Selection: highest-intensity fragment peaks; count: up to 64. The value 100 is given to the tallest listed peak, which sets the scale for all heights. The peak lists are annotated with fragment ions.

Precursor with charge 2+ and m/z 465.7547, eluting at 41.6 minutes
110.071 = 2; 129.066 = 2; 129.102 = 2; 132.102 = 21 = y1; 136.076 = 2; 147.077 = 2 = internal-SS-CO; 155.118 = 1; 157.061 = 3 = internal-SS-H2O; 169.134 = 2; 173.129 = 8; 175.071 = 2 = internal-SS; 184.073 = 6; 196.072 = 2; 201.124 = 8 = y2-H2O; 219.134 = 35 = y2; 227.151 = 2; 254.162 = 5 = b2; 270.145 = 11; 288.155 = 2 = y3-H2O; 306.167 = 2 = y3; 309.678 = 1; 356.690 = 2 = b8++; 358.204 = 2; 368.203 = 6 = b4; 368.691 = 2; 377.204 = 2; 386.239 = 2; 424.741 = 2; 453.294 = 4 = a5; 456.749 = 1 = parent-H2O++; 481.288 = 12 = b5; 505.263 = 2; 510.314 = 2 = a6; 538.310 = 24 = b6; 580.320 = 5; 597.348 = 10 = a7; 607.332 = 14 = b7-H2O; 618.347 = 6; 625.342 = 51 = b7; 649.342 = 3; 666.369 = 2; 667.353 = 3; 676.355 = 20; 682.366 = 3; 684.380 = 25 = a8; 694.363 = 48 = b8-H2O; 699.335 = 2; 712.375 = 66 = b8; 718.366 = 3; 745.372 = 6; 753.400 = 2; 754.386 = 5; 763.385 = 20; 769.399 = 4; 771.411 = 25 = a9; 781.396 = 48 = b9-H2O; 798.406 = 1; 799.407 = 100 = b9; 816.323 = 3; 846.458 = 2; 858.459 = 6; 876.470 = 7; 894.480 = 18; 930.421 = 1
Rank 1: RPGGLGSSSL - 0.99
Mods: none
Precursor mass error: +1.9 ppm
Matched intensity: 75%
Protein: Keratin, type II cytoskeletal 7 (KRT7, P08729)
Location: 30-39
Organism: Homo sapiens
Observed mass: 929.495 Da

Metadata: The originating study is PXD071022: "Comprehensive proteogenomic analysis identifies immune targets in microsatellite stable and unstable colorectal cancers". organism=Homo sapiens. HLA class I immunopeptidomics of primary colorectal tumours was combined with matched RNA-seq. The aim was to find tumour-associated and aberrantly expressed tumour-specific antigens, and to test whether microsatellite-stable tumours are antigen poor compared with microsatellite-unstable ones. Each tumour gave one immunoprecipitation, injected twice. The sample: material: primary tumor tissue (colon); clinical group: colorectal adenocarcinoma; extract: HLA class I peptides (W6/32 immunoprecipitation). No protease digestion was performed before the peptides were measured. Analysis was carried out on Orbitrap Ascend.